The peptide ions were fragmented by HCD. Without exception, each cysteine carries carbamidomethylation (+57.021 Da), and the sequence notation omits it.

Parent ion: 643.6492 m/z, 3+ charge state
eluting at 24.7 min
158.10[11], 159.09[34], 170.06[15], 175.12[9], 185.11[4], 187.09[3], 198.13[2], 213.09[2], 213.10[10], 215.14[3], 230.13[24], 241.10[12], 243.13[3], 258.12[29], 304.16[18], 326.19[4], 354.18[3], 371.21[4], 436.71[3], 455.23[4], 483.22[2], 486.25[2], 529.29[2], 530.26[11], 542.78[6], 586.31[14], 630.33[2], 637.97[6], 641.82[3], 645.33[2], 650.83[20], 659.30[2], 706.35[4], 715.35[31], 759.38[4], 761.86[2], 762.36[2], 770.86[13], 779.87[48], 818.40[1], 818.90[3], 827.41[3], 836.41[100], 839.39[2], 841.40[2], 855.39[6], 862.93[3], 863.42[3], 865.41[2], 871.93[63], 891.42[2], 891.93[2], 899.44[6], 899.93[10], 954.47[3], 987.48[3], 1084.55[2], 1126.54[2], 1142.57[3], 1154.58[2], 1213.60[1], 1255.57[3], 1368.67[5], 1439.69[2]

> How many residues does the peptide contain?
Residue count: 16.

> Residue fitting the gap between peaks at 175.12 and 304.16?
The spacing of 129.04 matches glutamate (E), whose residue mass is 129.04.

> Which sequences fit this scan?
  WALEEESLVGREPEER [confident, 99%]

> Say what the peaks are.
175.12 → y1 +R
304.16 → y2 +E
530.26 → y4 +PE
659.30 → y5 +E
436.71 → y7 2+ +GR
486.25 → y8 2+ +V
586.31 → y10 2+ +SL
650.83 → y11 2+ +E
715.35 → y12 2+ +E
779.87 → y13 2+ +E
836.41 → y14 2+ +L
871.93 → y15 2+ +A
258.12 → b2 +WA
371.21 → b3 +L
855.39 → y7-NH3
954.47 → y8-NH3
1154.58 → y10-NH3
641.82 → y11-H2O 2+
706.35 → y12-H2O 2+
770.86 → y13-H2O 2+
827.41 → y14-H2O 2+
863.42 → y15-NH3 2+
230.13 → a2
637.97 → p-NH3 3+
215.14 → internal-LE-CO
243.13 → internal-LE
159.09 → immonium W

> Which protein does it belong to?
Ladinin-1 (LAD1, O00515), residues 154 to 169.

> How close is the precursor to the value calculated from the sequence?
Taking 643.6498 as the calculated m/z, the error equals -0.9 ppm.